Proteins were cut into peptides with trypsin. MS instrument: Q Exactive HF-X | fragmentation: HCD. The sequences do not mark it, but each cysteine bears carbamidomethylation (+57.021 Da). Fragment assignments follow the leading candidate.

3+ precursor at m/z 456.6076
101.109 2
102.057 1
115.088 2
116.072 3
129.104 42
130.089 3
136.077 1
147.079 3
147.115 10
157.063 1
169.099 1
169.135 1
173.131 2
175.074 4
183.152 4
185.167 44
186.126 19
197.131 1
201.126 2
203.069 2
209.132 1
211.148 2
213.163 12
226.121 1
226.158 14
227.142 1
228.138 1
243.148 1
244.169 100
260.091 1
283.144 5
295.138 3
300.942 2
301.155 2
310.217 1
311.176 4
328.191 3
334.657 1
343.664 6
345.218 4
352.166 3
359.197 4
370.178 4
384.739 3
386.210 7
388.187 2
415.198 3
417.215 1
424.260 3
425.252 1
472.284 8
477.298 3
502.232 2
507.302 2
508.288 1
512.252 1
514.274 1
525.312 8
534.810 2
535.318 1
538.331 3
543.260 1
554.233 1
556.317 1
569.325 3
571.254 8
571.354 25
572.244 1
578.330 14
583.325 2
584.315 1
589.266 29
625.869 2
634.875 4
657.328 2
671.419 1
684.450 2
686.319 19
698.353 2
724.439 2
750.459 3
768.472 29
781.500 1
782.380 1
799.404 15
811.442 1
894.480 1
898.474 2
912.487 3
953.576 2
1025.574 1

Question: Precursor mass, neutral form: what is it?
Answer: That works out to 1366.801 Da: (m/z − 1.00728) × 3.

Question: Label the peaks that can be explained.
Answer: 147.12 y1; 244.17 y2; 345.22 y3; 671.42 y6; 768.47 y7; 384.74 y7 2+; 477.30 y9 2+; 534.81 y10 2+; 578.33 y11 2+; 634.88 y12 2+; 213.16 b2; 129.10 y1-H2O; 130.09 y1-NH3; 226.16 y2-H2O; 227.14 y2-NH3; 328.19 y3-NH3; 750.46 y7-H2O; 569.33 y11-H2O 2+; 625.87 y12-H2O 2+; 185.17 a2; 169.14 int. PV-CO; 173.13 int. LS-CO; 175.07 int. SD-CO; 186.13 int. GK; 197.13 int. PV; 201.13 int. LS; 203.07 int. SD; 228.14 int. NL; 260.09 int. SDG; 301.16 int. DGK; 311.18 int. PVN; 388.19 int. SDGK; 424.26 int. PVNL; 525.31 int. PVNLT; 101.11 immonium K

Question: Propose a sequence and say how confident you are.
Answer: VLSDGKPVNLTPK
Assignment confidence: firm

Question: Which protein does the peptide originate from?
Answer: Response regulator transcription factor (MX635_04110, A0AAW8RD76, Carnobacterium divergens), residues 151 to 163 (shared; other genes: 1).